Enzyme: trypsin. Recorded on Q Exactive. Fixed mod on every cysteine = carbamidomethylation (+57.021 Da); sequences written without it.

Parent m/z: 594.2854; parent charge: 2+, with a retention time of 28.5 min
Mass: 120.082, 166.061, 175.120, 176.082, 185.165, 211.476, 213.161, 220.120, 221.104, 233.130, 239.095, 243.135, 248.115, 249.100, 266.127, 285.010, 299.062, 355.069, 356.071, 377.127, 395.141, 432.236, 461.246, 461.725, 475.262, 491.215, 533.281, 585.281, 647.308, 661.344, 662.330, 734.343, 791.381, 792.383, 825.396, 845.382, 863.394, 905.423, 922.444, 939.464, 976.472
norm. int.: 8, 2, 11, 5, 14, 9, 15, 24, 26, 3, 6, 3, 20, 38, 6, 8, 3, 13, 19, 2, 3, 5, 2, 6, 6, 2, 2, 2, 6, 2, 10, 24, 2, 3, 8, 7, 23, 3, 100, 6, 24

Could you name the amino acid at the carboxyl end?
Arginine, i.e. R.

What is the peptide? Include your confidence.
QHPYTEWAR
How sure: 0.99
Could also be: none found

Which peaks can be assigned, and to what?
175.120: y1
432.236: y3
662.330: y5
825.396: y6
922.444: y7
461.725: y7^2+
266.127: b2
905.423: y7-17
248.115: b2-18
249.100: b2-17
585.281: p-18^2+
491.215: internal PYTE
Looks chimeric with: VLIESGDATGAR (2+, m/z 594.82): b2 213.161, y5 475.262, y7 647.308, y8 734.343, y9 863.394, y10 976.472